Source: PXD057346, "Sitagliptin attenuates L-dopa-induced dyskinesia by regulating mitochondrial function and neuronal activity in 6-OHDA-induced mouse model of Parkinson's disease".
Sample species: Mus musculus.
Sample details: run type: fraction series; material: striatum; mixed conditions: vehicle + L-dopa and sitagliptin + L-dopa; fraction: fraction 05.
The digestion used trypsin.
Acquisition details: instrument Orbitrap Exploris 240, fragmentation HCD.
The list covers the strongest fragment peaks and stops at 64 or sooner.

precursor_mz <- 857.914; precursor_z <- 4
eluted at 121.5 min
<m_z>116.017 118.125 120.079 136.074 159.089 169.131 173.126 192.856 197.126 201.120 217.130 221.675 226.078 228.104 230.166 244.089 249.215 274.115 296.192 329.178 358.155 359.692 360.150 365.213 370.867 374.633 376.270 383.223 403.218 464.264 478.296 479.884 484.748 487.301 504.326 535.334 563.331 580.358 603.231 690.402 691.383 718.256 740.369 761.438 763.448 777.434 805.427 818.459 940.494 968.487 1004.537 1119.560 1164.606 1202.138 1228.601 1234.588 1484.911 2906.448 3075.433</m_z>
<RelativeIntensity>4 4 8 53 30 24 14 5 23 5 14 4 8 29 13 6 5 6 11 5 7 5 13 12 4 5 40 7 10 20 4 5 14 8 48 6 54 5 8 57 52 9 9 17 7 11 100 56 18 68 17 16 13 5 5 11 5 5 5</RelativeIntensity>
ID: [+229.1629]-SFVQNYPVVSIEDPFDQDDWGAWQK[+229.1629], probability 99%
Mods: a TMT 6/10/11-plex tag on the N-terminus and a TMT 6/10/11-plex tag on K25 | Elemental formula: C153[13C]8H228N34[15N]2O47 | Monoisotopic mass: 3427.6767 Da | Intensity explained: 82% | Backbone bonds with an ion: 14 of 24 | Organism: Mus musculus | Precursor neutral mass: 3427.627 Da | Order not shown by the fragments: S1-F2, P7-V8, V9-Q17
Peak annotations: 805.427: b5, 968.487: b6, 690.402: y3, 818.459: y5, 563.331: b3, 136.074: imm(Y), 691.383: b4, 504.326: y2, 376.270: y1, 159.089: imm(W), 169.131: internal PV-CO, 197.126: internal PV, 464.264: b2, 940.494: a6, 1004.537: y6, 761.438: y4, 1119.560: y7, 173.126: internal SI-CO, 1164.606: b8, 230.166: cleaved tag, 360.150: internal DPF, 777.434: a5, 1234.588: y8, 296.192: internal PVV, 718.256: internal PFDQDD, 120.079: imm(F), 603.231: internal PFDQD, 487.301: y2-NH3, 358.155: internal IED, 383.223: internal PVVS, 244.089: internal DQ, 535.334: a3, 201.120: internal SI